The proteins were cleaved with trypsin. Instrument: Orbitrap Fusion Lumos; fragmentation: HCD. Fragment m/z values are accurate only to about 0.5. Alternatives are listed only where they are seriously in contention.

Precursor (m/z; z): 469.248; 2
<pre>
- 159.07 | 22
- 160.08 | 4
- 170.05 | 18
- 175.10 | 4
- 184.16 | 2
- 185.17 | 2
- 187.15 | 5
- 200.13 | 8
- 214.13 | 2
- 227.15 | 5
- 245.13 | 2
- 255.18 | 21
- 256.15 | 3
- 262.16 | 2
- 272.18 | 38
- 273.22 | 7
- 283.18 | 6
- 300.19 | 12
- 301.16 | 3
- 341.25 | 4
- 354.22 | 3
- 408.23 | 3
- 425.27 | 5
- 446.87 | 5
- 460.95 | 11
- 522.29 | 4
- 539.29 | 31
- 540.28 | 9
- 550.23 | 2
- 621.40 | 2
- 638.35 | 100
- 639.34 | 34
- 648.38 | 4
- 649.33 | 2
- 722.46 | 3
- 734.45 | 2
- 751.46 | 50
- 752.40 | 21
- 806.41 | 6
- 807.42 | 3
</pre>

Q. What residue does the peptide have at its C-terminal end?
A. Arginine, R.

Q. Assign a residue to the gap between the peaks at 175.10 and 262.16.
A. Spacing 87.06 -> serine (S), residue mass 87.03.

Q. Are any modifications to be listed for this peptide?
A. No modifications to list.

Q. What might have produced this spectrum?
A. WLVNYSR 99%

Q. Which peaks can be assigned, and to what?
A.
y(1)	175.10
y(2)	262.16
y(3)	425.27
y(4)	539.29
y(5)	638.35
y(6)	751.46
b(2)	300.19
y(2)-NH3	245.13
y(3)-NH3	408.23
y(4)-NH3	522.29
y(5)-NH3	621.40
y(6)-NH3	734.45
b(2)-NH3	283.18
a(2)	272.18
a(5)	648.38
y(4) M+1	540.28
y(5) M+1	639.34
y(6) M+1	752.40

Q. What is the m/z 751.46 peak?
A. m/z 751.46 is assigned as y(6), that is, the last 6 residues (LVNYSR), charge 1+.